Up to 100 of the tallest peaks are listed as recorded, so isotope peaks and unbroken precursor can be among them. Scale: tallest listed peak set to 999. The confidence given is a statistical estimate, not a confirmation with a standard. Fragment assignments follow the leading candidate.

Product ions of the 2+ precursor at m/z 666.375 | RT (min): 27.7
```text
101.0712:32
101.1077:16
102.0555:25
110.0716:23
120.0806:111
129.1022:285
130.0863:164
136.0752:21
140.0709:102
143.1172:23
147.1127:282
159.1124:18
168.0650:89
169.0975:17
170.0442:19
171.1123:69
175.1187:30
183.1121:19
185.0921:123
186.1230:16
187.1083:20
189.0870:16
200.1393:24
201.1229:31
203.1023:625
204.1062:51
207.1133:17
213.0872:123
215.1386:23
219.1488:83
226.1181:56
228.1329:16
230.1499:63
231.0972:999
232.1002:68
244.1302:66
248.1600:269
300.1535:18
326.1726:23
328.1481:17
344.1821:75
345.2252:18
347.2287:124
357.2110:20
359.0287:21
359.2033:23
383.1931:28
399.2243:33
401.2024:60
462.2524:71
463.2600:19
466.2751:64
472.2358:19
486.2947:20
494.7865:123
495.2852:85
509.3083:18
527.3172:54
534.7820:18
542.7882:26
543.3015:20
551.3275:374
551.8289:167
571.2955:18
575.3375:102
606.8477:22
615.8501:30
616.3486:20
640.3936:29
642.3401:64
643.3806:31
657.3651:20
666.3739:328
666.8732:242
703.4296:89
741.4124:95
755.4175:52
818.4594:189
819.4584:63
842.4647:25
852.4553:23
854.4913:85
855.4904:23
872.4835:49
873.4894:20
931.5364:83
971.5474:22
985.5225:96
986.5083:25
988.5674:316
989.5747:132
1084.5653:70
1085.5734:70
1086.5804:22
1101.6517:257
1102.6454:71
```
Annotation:
147.1127: y1
248.1600: y2
347.2287: y3
462.2524: y4
575.3375: y5
703.4296: y6
818.4594: y7
931.5364: y8
466.2751: y8^2+
988.5674: y9
494.7865: y9^2+
1101.6517: y10
551.3275: y10^2+
615.8501: y11^2+
231.0972: b2
344.1821: b3
401.2024: b4
985.5225: b9
129.1022: y1-H2O
130.0863: y1-NH3
230.1499: y2-H2O
971.5474: y9-NH3
606.8477: y11-H2O^2+
213.0872: b2-H2O
326.1726: b3-H2O
383.1931: b4-H2O
203.1023: a2
657.3651: parent-H2O^2+
666.3739: parent^2+
143.1172: internal-LG-CO
171.1123: internal-LG
183.1121: internal-VT-H2O
201.1229: internal-VT
244.1302: internal-DK
300.1535: internal-ELG
357.2110: internal-LDK
399.2243: internal-LGLD
472.2358: internal-DKLD
101.1077: imm. K
102.0555: imm. E
204.1062: a2 isotope
232.1002: b2 isotope
463.2600: y4 isotope
495.2852: y9^2+ isotope
551.8289: y10^2+ isotope
616.3486: y11^2+ isotope
666.8732: parent^2+ isotope
819.4584: y7 isotope
989.5747: y9 isotope
1102.6454: y10 isotope
Potential peptides: {"TELGLDKLDVTK": 0.99}
PTMs: none
Chemical formula: C58H102N14O21
Theoretical neutral mass: 1330.7344 Da

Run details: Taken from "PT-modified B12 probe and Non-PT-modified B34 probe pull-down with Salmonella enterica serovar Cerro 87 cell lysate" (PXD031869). Source species: Salmonella enterica subsp. enterica serovar Cerro. Conditions of this sample: strain: Cerro 87; material: cell lysate pull-down; medium: LB; treatment: PT-modified DNA probe B12 pull-down. Digest: trypsin. Instrument: Q Exactive.